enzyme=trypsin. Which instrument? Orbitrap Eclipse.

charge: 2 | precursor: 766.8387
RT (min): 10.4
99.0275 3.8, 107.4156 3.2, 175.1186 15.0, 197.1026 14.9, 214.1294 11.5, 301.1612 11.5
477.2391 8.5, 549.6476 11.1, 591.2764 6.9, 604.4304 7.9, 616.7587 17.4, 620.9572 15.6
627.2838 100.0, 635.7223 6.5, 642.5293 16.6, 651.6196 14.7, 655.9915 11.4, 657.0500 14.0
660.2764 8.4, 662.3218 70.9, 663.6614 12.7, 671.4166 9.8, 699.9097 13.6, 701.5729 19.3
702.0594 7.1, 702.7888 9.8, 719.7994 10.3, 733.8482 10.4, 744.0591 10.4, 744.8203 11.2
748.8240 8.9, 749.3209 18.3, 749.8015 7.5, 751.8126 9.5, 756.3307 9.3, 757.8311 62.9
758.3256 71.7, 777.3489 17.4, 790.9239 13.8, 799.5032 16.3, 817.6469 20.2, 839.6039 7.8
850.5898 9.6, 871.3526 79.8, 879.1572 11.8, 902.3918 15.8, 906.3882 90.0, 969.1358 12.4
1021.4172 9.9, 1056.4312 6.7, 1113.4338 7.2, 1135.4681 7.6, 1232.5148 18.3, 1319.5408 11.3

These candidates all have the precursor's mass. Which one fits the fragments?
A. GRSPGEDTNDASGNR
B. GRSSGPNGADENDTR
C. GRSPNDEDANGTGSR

Answer: C, GRSPNDEDANGTGSR.

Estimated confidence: secure
Peaks accounted for:
627.2838  b6
906.3882  y9
871.3526  b8
758.3256  precursor-17^2+
662.3218  y7
757.8311  precursor-18^2+
1232.5148  y12
777.3489  y8
616.7587  y12^2+
175.1186  y1
197.1026  b2-17
214.1294  b2
301.1612  b3
1319.5408  y13
1021.4172  y10
756.3307  b7
477.2391  y5
660.2764  y13^2+
1135.4681  y11
591.2764  y6
1056.4312  b10